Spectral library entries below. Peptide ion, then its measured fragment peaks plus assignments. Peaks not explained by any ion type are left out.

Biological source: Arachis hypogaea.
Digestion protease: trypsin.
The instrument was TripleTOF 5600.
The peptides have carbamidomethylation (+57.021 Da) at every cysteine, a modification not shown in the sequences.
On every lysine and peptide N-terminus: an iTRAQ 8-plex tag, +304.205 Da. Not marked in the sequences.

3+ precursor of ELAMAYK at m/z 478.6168
  104.050;140 <M immonium>
  136.074;771 <Y immonium>
  434.253;1000 <b1>
  451.316;657 <y1>
  519.344;119 <a2>
  547.330;500 <b2>
  614.381;203 <y2>
  618.378;938 <b3>
  749.413;206 <b4>
Confidence: 0.99

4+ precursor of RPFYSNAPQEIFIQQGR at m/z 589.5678
  136.074;77 <Y immonium>
  158.091;122 <y1-NH3>
  175.118;106 <y1>
  226.118;279 <internal PQ>
  232.139;71 <y2>
  233.164;176 <internal IF-CO>
  261.159;72 <internal IF>
  343.173;72 <y3-NH3>
  355.162;193 <internal PQE>
  360.200;150 <y3>
  461.314;137 <b1>
  471.234;123 <y4-NH3>
  488.260;387 <y4>
  535.290;796 <b6(2+)>
  535.791;1000 <b6(2+) isotope>
  601.345;438 <y5>
  747.887;149 <b10(2+)>
  748.412;831 <y6>
  840.503;127 <a4>
  861.497;160 <y7>
  868.499;95 <b4>
  927.534;89 <a5>
  937.520;78 <b5-H2O>
  955.533;217 <b5>
  990.548;108 <y8>
  1041.581;201 <a6>
  1051.563;159 <b6-H2O>
  1069.581;266 <b6>
  1112.615;206 <a7>
  1140.610;930 <b7>
  1365.726;220 <b9>
Confidence: 0.99

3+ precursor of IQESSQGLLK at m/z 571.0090
  305.209;271 <whole tag>
  418.298;574 <b1>
  451.316;1000 <y1>
  546.354;234 <b2>
  564.403;471 <y2>
  675.407;154 <b3>
  734.503;159 <y4>
  762.420;115 <b4>
  849.457;85 <b5>
  1034.538;385 <b7>
Confidence: 0.99

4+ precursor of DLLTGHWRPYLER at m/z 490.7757
  110.068;378 <H immonium>
  136.074;412 <Y immonium>
  159.092;109 <W immonium>
  175.117;288 <y1>
  420.240;1000 <b1>
  505.334;102 <a2>
  533.313;164 <b2>
  607.322;102 <y9(2+)>
  677.358;164 <y5>
  714.383;137 <y11(2+)>
  1019.536;96 <y7>
  1314.646;123 <y10>
Confidence: 0.99